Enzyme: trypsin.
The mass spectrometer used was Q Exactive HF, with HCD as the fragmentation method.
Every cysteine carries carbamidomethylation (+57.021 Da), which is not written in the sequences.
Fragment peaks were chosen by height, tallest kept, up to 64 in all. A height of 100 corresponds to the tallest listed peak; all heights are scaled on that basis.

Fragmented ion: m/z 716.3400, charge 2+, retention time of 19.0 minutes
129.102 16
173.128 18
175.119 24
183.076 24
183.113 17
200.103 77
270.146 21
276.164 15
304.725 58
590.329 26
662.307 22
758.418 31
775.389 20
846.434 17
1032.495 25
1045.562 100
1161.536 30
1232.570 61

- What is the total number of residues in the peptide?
  Its length is 12 residues.

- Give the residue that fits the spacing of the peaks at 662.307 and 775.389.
  Gap: 113.082 | Match: leucine or isoleucine (L/I) | Residue mass: 113.084

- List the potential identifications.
  * AQAEEQLEQETR [secure, 99%]

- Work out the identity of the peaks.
  * 175.119 = y1 +R
* 276.164 = y2 +T
* 662.307 = y5 +EQE
* 775.389 = y6 +L
* 1032.495 = y8 +EQ
* 1161.536 = y9 +E
* 1232.570 = y10 +A
* 200.103 = b2 +AQ
* 183.076 = b2-NH3